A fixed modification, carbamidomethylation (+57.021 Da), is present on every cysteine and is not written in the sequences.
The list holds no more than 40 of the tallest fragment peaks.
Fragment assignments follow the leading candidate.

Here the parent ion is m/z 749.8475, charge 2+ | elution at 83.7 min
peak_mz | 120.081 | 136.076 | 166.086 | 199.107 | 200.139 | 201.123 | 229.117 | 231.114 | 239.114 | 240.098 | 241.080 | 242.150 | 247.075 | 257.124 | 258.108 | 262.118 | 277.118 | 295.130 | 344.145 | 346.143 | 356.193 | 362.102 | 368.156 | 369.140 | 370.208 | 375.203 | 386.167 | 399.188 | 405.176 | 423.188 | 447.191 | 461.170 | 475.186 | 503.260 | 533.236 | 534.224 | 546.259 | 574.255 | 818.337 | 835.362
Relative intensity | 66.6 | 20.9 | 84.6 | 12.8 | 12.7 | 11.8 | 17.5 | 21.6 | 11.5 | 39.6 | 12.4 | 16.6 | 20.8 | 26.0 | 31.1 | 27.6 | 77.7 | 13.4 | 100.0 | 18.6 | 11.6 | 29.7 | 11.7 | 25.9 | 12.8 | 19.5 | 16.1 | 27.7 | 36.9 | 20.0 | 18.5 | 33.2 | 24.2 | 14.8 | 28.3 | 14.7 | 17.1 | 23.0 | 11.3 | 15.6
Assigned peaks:
- 120.08: immonium F
- 166.09: y1
- 201.12: a2
- 229.12: b2
- 231.11: internal-MV
- 240.10: internal-QE-H2O
- 242.15: internal-IQ
- 247.08: internal-DM
- 257.12: internal-QQ
- 258.11: internal-QE
- 262.12: internal-FN
- 277.12: y2-H2O
- 295.13: y2
- 344.15: b3
- 346.14: internal-DMV
- 356.19: internal-NIQ
- 362.10: internal-DDM
- 368.16: internal-QQE-H2O
- 370.21: internal-IQQ
- 375.20: internal-FNI
- 386.17: internal-QQE
- 405.18: y3-H2O
- 423.19: y3
- 447.19: a4
- 461.17: internal-DDMV
- 475.19: b4
- 503.26: internal-FNIQ
- 533.24: y4-H2O
- 534.22: y4-NH3
- 546.26: a5
- 574.26: b5
- 818.34: b7-NH3
- 835.36: b7
Best match: LDDMVFNIQQEF - confident
Modifications: none | Formula: C67H99N15O22S | Calculated mass: 1497.6810 Da | Precursor mass error: -0.4 ppm | Share of listed intensity explained: 88% | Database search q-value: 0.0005 | Observed mass: 1497.680 Da | Specificity: one end was not made by the enzyme | Order taken from the database: L1-D2, F6-N7, I8-Q9

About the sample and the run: The sample derives from Psylliodes chrysocephalus. Conditions of this sample: material: whole body, adult females (pool of 4). Protease: trypsin. The instrument was Q Exactive, and the fragmentation method was HCD.